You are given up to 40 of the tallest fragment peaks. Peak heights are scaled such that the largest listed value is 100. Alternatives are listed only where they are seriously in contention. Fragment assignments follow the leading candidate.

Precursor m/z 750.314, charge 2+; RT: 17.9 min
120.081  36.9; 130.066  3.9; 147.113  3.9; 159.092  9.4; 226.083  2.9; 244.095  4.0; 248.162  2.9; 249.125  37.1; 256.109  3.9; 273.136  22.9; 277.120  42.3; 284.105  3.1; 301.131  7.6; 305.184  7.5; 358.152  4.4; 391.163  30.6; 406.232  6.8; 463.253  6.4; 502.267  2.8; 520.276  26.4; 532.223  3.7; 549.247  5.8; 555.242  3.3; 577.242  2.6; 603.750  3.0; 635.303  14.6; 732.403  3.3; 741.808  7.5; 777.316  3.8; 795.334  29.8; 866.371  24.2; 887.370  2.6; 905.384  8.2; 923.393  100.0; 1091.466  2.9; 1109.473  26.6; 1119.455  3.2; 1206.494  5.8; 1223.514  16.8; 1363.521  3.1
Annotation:
ion	m/z
immonium F	120.081
y1+	147.113
immonium W	159.092
int(EN-H2O)	226.083
int(EN)	244.095
y2+	248.162
a2+	249.125
int(NW-CO)	273.136
b2+	277.120
int(NW)	301.131
y3+	305.184
int(NWG)	358.152
b3+	391.163
y4+	406.232
y5+	463.253
y6-H2O+	502.267
y6+	520.276
a4+	549.247
y11++	555.242
b4+	577.242
y12-NH3++	603.750
y7+	635.303
precursor-NH3++	741.808
y8-H2O+	777.316
y8+	795.334
y9+	866.371
y10-H2O+	905.384
y10+	923.393
y11-H2O+	1091.466
y11+	1109.473
y12-NH3+	1206.494
y12+	1223.514
Match: FENWGAC(+57.02)DGGTGTK
Confidence: 0.99
Could also be: none close
Monoisotopic mass: 1498.6147 Da
Explained intensity: 95%
Species: Homo sapiens
Observed mass: 1498.613 Da
Order not shown by the fragments: F1-E2

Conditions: The sample was obtained from Homo sapiens. Recorded for this sample: strain: HepG2; material: cell lysate; extract: biotinylated RNA probe streptavidin pull-down; fraction: gel band 10. Digestion protease: trypsin. Run on Orbitrap Fusion Lumos.